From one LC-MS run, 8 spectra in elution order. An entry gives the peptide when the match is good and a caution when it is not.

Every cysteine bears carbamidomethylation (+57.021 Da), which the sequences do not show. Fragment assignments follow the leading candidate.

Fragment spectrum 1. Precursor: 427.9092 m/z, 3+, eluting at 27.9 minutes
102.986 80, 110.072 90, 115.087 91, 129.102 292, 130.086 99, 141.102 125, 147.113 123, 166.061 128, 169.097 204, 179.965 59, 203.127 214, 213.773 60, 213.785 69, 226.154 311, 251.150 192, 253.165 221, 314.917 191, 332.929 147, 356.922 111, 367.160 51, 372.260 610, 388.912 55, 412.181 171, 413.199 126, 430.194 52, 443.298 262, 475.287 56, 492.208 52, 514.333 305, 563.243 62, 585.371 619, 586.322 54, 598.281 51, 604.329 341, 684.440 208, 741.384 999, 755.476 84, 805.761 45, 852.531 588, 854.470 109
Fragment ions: 585.371 y6, 372.260 y3, 852.531 y9, 514.333 y5, 129.102 y1-18, 443.298 y4, 684.440 y7, 147.113 y1, 130.086 y1-17, 755.476 y8
Peptide matches:
#1 EEK[Acetyl]PAVAAAPKK isolated at M+1 (0.99)
Backbone bonds with an ion: 8 of 11; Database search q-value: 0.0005; Protein: Alpha-crystallin B chain (Cryab, P23927); Position in protein: 164-175; Order taken from the database: E1-K3, P10-K11

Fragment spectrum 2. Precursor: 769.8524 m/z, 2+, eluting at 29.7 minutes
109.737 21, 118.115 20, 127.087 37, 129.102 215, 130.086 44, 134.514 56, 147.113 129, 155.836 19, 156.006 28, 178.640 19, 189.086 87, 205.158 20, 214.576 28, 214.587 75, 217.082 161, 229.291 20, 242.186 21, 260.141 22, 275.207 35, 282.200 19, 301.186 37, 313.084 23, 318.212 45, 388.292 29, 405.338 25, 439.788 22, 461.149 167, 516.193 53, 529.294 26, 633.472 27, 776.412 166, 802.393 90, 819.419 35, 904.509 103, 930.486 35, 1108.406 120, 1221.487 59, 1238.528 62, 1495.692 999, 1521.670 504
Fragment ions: 129.102 y1-18, 461.149 b4, 776.412 y7, 217.082 b2, 147.113 y1, 189.086 a2, 130.086 y1-17, 275.207 y2, 388.292 y3
Peptide matches:
#1 SEEDMK[Acetyl]GSEDLKK isolated at M+1 (0.90)
Backbone bonds with an ion: 6 of 12; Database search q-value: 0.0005; Protein: Myoglobin (Mb, P04247); Position in protein: 52-64; Order taken from the database: S1-E2, E3-D4, M5-K6, G7-D10

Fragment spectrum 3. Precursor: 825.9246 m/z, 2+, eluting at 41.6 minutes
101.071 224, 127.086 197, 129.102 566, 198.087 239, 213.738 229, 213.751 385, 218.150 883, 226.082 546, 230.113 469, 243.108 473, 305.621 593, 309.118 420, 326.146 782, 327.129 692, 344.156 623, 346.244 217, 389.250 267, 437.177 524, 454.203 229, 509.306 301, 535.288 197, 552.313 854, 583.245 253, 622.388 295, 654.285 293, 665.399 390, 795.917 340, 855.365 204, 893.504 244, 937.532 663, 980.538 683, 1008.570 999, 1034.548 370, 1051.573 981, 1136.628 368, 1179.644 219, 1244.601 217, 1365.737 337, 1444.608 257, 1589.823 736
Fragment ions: 1051.573 y9, 218.150 y2, 552.313 y4, 326.146 b3-18, 327.129 b3-17, 980.538 y8, 344.156 b3, 129.102 y1-18, 226.082 b2-17, 243.108 b2, 230.113 TQ internal, 665.399 y5, 1034.548 y9-17, 654.285 b6-17, 389.250 y3, 583.245 b5-17, 893.504 y7, 454.203 b4-18, 101.071 a1, 1179.644 y10, 855.365 b8-18, 535.288 y4-17
Peptide matches:
#1 QNTQQASDILYK[Carbamyl]AK (0.90)
Backbone bonds with an ion: 10 of 13; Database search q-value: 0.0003; Protein: Nebulin (Neb, A0A571BF58); Position in protein: 1246-1259; Order taken from the database: Q1-N2, D8-I9, A13-K14

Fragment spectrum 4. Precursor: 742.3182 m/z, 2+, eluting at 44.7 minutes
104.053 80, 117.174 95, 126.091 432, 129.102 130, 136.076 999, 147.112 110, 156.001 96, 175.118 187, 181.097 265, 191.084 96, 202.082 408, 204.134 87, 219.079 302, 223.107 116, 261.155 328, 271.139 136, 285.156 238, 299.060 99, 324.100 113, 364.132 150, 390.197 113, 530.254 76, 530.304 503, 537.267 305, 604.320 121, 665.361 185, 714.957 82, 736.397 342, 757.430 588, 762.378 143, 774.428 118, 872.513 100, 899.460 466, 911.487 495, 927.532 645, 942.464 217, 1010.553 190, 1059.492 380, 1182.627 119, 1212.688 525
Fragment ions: 136.076 imm. Y, 899.460 y8, 1059.492 y9, 736.397 y7, 261.155 y3, 537.267 y5, 665.361 y6, 129.102 y1-18, 390.197 y4, 147.112 y1, 204.134 y2, 104.053 imm. M, 530.254 y9^2+
Peptide matches:
#1 [Acetyl]-MSYCYAKFEGGK isolated at M+1 (0.98)
Backbone bonds with an ion: 9 of 11; Protein: Fibrillin-1 (Fbn1, Q61554); Position in protein: 2060-2071; Order taken from the database: M1-Y3

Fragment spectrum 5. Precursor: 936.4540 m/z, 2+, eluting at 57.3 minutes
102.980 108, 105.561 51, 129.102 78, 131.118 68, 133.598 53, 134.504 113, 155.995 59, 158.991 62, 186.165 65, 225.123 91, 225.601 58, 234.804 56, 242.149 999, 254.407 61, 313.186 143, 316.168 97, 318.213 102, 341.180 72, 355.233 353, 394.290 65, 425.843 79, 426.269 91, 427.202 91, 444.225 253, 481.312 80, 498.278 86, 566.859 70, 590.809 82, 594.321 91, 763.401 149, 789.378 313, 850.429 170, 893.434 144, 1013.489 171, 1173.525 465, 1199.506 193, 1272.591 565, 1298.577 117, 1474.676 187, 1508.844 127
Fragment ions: none
Peptide matches: unknown

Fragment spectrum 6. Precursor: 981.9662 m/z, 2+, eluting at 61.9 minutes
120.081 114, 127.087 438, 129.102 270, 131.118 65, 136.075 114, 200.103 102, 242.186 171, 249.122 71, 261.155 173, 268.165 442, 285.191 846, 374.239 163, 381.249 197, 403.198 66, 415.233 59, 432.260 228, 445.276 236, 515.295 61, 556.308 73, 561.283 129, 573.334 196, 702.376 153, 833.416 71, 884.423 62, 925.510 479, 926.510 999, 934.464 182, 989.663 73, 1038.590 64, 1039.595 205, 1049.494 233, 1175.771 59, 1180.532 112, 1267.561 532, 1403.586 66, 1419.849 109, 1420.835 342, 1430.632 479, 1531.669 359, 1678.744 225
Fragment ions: 1267.561 y11, 1430.632 y12, 1531.669 y13, 129.102 y1-18, 445.276 y4, 1049.494 y9, 1678.744 y14, 573.334 y5, 934.464 y8, 261.155 y2, 374.239 y3, 702.376 y6, 136.075 imm. Y, 120.081 imm. F, 1180.532 y10, 556.308 y5-17, 833.416 y7
Peptide matches:
#1 LK[Acetyl]FTYSMDTMEQALNK isolated at M+1 (0.99)
Backbone bonds with an ion: 13 of 15; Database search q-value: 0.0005; Protein: Nebulin (Neb, A0A571BF58); Position in protein: 1718-1733; Order taken from the database: L1-K2, N15-K16

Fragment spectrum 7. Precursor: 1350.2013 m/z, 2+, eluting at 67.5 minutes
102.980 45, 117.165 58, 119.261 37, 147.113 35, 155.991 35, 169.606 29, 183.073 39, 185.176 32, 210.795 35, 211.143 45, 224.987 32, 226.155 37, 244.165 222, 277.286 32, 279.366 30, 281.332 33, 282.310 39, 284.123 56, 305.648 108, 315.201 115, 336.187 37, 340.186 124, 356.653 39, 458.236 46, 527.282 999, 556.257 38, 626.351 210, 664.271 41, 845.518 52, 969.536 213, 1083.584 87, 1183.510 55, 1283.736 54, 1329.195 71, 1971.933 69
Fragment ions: 527.282 y5, 244.165 y2, 969.536 y9, 626.351 y6, 340.186 EPL internal, 315.201 y3, 1083.584 y10, 284.123 GEP internal, 458.236 NPFV internal, 211.143 PL internal, 556.257 PLESE internal, 226.155 y2-18, 147.113 y1
Peptide matches:
#1 YGVGEPLESESLIAK[Acetyl]NPFVVPDAPK isolated at M+1 (0.90)
Backbone bonds with an ion: 7 of 24; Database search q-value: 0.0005; Protein: Titin (Ttn, A2ASS6); Position in protein: 24506-24530; Order taken from the database: Y1-K15, P17-V19, P21-D22

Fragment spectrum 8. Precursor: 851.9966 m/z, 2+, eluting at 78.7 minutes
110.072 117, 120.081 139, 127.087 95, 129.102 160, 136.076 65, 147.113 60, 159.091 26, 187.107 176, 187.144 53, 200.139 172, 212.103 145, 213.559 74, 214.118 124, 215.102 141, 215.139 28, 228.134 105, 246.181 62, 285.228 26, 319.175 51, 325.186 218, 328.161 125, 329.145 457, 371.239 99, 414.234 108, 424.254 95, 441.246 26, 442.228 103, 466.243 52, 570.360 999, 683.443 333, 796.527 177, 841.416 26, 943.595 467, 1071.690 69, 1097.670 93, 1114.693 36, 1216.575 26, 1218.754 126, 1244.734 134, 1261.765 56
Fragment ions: 129.102 y1-18, 120.081 imm. F, 1244.734 y10-17, 328.161 b3, 214.118 b2, 1097.670 y9-17, 246.181 y2, 147.113 y1, 1261.765 y10, 1114.693 y9, 441.246 b4
Peptide matches:
#1 NVNIFK[Acetyl]FIIPDIVK isolated at M+1 (0.30)
#2 NVN[Deamidated]IFK[Acetyl]FIIPDIVK (0.20)
#3 N[Deamidated]VNIFK[Acetyl]FIIPDIVK (0.15)

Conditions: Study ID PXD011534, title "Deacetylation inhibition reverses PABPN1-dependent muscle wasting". The material is from Mus musculus. The study asks how reduced PABPN1 levels cause muscle wasting by comparing proteome and acetylome of mouse muscles expressing shRNA against PABPN1 with control muscles. Acetylated peptides were enriched with anti-acetyl-lysine beads and analysed alongside total proteomes. Experimental condition: genotype: PABPN1 knockdown (shRNA); extract: acetyl-lysine peptide enrichment. Digestion was done with trypsin. Acquisition instrument: Q Exactive.